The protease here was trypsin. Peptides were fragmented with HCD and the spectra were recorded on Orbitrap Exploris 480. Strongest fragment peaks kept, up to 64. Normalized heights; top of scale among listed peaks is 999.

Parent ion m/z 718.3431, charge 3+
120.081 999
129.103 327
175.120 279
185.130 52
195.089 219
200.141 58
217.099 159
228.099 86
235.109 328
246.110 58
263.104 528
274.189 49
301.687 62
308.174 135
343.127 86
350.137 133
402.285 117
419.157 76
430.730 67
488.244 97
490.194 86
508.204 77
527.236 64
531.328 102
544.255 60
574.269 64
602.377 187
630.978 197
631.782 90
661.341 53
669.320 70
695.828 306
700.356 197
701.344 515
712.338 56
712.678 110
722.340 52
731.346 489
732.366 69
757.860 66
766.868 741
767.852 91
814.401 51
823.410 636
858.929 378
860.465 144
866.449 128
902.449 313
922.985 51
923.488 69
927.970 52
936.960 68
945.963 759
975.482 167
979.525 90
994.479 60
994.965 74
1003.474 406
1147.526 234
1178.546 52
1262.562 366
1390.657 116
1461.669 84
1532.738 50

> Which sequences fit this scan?
FDSSALAAKDGDDEEAEKVR (prob. 0.99)

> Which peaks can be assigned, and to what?
175.120 is y1, 274.189 is y2, 402.285 is y3, 531.328 is y4, 301.687 is y5++, 430.730 is y7++, 975.482 is y8, 488.244 is y8++, 1147.526 is y10, 574.269 is y10++, 1262.562 is y11, 631.782 is y11++, 1390.657 is y12, 695.828 is y12++, 731.346 is y13++, 1532.738 is y14, 766.868 is y14++, 823.410 is y15++, 858.929 is y16++, 902.449 is y17++, 945.963 is y18++, 630.978 is y18+++, 1003.474 is y19++, 669.320 is y19+++, 263.104 is b2, 350.137 is b3, 508.204 is b5, 1178.546 is b12, 722.340 is y13-H2O++, 757.860 is y14-H2O++, 814.401 is y15-H2O++, 936.960 is y18-H2O++, 994.479 is y19-H2O++, 994.965 is y19-NH3++, 419.157 is b4-H2O, 490.194 is b5-H2O, 235.109 is a2, 712.338 is parent-H2O+++, 185.130 is AL internal, 200.141 is AK internal, 228.099 is SSA-H2O internal, 246.110 is SSA internal, 120.081 is Imm-F, 712.678 is parent-H2O+++ isotope